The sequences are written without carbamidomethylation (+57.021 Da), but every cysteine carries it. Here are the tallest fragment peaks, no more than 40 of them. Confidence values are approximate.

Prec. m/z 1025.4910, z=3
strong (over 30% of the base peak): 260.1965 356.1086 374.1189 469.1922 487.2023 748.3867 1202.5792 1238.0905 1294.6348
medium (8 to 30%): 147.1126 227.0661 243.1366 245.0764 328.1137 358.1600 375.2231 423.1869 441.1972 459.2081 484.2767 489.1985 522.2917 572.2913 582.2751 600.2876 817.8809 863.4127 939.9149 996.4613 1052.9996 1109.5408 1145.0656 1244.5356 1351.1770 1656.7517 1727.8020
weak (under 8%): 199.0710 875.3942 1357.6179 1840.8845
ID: EDELLADALLLEDERDELEDPEFDIK
Match confidence: 99%
Modified residues: none; Share of listed intensity explained: 88%; Backbone bonds with an ion: 19 of 25; Precursor neutral mass: 3073.451 Da
Peak assignments: y1 (147.11), b2-18 (227.07), b2 (245.08), y2 (260.20), b3-18 (356.11), int. DEL (358.16), b3 (374.12), y3 (375.22), a4 (459.21), b4-18 (469.19), b4 (487.20), int. DPEF (489.20), y4 (522.29), a5 (572.29), b5-18 (582.28), b5 (600.29), y6 (748.39), y13^2 (817.88), y7 (863.41), y14^2 (875.39), y15^2 (939.91), y16^2 (996.46), y17^2 (1053.00), y18^2 (1109.54), y19^2 (1145.07), y20^2 (1202.58), y21^2 (1238.09), y22^2 (1294.63), y23^2 (1351.18), b16 (1840.88)

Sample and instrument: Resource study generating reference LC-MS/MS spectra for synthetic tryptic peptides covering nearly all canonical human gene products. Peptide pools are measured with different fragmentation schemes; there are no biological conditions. Sample details: run type: standard. Spectra were acquired by HCD fragmentation. These are synthetic peptides, not a digest.